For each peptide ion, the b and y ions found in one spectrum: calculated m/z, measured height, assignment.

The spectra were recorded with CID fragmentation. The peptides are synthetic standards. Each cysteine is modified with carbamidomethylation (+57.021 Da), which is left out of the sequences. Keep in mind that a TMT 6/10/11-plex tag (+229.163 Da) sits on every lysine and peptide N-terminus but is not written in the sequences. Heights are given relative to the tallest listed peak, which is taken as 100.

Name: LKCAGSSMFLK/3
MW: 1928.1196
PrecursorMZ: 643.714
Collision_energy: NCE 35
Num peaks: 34
343.254 11 b1
350.760 8 b2++
376.276 47 y1
384.238 1 y4++
427.754 1 y5++
430.775 14 b3++
466.294 26 b4++
471.270 3 y6++
489.360 56 y2
494.804 25 b5++
499.781 3 y7++
535.299 7 y8++
538.320 38 b6++
581.836 100 b7++
615.315 27 y9++
636.428 42 y3
647.357 26 b8++
700.512 5 b2
720.891 51 b9++
767.469 25 y4
777.433 44 b10++
793.944 38 y10++
854.501 22 y5
860.543 1 b3
931.580 3 b4
941.533 9 y6
988.601 3 b5
998.554 17 y7
1069.591 5 y8
1075.633 3 b6
1162.665 2 b7
1229.622 4 y9
1293.706 3 b8
1440.774 2 b9

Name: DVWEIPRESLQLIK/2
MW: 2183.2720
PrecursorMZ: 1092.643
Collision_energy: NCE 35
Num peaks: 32
345.197 4 b1
376.276 9 y1
444.266 4 b2
489.360 4 y2
602.444 5 y3
630.345 4 b3
656.911 3 y9++
713.453 10 y10++
730.502 3 y4
759.387 22 b4
777.974 2 y11++
791.925 7 b11++
843.586 2 y5
848.467 9 b12++
871.014 4 y12++
872.472 13 b5
905.009 7 b13++
920.548 100 y13++
930.619 5 y6
969.524 3 b6
1059.661 3 y7
1125.625 1 b7
1254.668 3 b8
1312.815 13 y9
1425.899 6 y10
1454.784 1 b10
1554.942 2 y11
1582.843 3 b11
1695.927 3 b12
1741.021 2 y12
1809.011 5 b13
1840.089 2 y13

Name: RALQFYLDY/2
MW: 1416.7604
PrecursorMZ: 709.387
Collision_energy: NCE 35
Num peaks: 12
297.108 2 y2
349.729 1 b4++
423.263 4 b5++
504.795 20 b6++
561.337 12 b7++
570.393 5 b3
618.851 100 b8++
698.451 3 b4
845.519 4 b5
1008.583 6 b6
1121.667 4 b7
1236.694 1 b8

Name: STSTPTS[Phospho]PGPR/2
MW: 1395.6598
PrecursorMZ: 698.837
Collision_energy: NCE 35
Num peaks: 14
272.172 4 y2
317.202 2 b1
329.193 1 y3
418.250 1 b2
426.246 100 y4
505.282 3 b3
593.244 2 y5
606.330 13 b4
791.345 6 y7
804.430 2 b6
892.392 2 y8
979.424 1 y9
1125.503 2 b9
1222.555 1 b10

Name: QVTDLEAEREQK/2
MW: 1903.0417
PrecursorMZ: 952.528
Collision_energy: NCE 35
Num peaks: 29
358.229 18 b1
376.276 24 y1
457.297 12 b2
495.283 7 y6++
504.334 14 y2
558.345 8 b3
616.346 41 y8++
633.377 9 y3
636.343 2 b9++
673.372 100 b4
700.865 7 b10++
724.383 3 y10++
764.894 32 b11++
773.917 76 y11++
786.456 10 b5
789.478 34 y4
915.498 34 b6
918.521 7 y5
986.536 11 b7
989.558 42 y6
1115.578 21 b8
1118.600 10 y7
1231.684 86 y8
1271.679 4 b9
1346.711 11 y9
1400.722 14 b10
1447.759 17 y10
1528.781 12 b11
1546.827 21 y11

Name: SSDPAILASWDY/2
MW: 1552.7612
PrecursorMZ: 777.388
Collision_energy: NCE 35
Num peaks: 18
297.108 4 y2
404.234 1 b2
483.187 15 y3
519.261 17 b3
570.219 44 y4
616.314 4 b4
641.257 33 y5
687.351 49 b5
754.341 70 y6
800.435 100 b6
867.425 9 y7
913.519 64 b7
984.556 96 b8
1035.515 11 y9
1071.588 31 b9
1150.542 1 y10
1257.668 2 b10
1372.695 4 b11

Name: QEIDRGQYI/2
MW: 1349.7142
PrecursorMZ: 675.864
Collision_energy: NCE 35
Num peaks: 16
295.165 9 y2
358.229 22 b1
436.245 31 b5++
464.756 12 b6++
487.271 47 b2
528.785 34 b7++
600.355 31 b3
610.317 81 b8++
636.346 100 y5
715.382 97 b4
751.373 16 y6
864.457 41 y7
871.484 3 b5
928.505 3 b6
993.500 31 y8
1056.564 6 b7

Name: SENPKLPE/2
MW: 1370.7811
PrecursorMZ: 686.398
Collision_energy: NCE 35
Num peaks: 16
245.113 4 y2
317.202 6 b1
358.197 1 y3
446.245 21 b2
463.779 1 y6++
507.803 48 b5++
560.288 23 b3
564.345 100 b6++
612.871 7 b7++
657.341 2 b4
715.455 3 y4
812.508 26 y5
926.551 13 y6
1014.598 4 b5
1055.593 3 y7
1127.682 7 b6

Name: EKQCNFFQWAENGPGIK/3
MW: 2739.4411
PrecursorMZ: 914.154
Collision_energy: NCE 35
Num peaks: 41
322.221 2 y4++
358.739 1 b2++
359.213 8 b1
376.276 67 y1
407.753 1 y6++
422.768 2 b3++
472.274 2 y7++
502.784 3 b4++
546.381 15 y3
559.805 16 b5++
600.832 8 y9++
664.862 4 y10++
700.456 8 y5
716.471 9 b2
811.930 3 y12++
814.498 82 y6
844.529 15 b3
868.952 9 y13++
899.461 44 b10++
943.541 64 y7
948.967 1 y14++
963.982 100 b11++
1004.560 6 b4
1012.996 27 y15++
1014.578 65 y8
1021.004 93 b12++
1049.515 85 b13++
1098.041 3 b14++
1118.603 15 b5
1126.552 31 b15++
1183.094 43 b16++
1191.625 11 y16++
1200.657 42 y9
1265.671 12 b6
1328.716 11 y10
1412.740 22 b7
1475.784 6 y11
1540.798 20 b8
1726.878 6 b9
1797.915 3 b10
1926.957 2 b11

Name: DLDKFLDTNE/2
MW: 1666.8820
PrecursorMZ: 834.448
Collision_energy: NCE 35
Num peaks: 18
345.197 5 b1
458.281 3 b2
539.321 8 b5++
573.308 26 b3
595.863 12 b6++
605.811 2 y8++
653.376 100 b7++
662.353 1 y9++
703.900 7 b8++
738.330 3 y6
760.922 38 b9++
930.566 2 b4
1077.635 3 b5
1095.588 17 y7
1190.719 2 b6
1210.615 2 y8
1305.745 2 b7
1323.699 3 y9

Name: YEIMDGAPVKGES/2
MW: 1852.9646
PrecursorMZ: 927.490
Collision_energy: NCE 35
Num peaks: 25
393.234 7 b1
522.276 27 b2
544.793 2 y9++
610.313 1 y10++
635.360 17 b3
649.372 15 y4
666.855 3 y11++
731.376 3 y12++
748.440 2 y5
766.401 30 b4
781.936 32 b10++
810.447 22 b11++
845.493 48 y6
874.968 77 b12++
881.428 100 b5
916.530 3 y7
938.449 9 b6
973.552 81 y8
1009.486 29 b7
1088.578 13 y9
1106.539 2 b8
1205.607 5 b9
1219.619 14 y10
1332.703 8 y11
1461.746 6 y12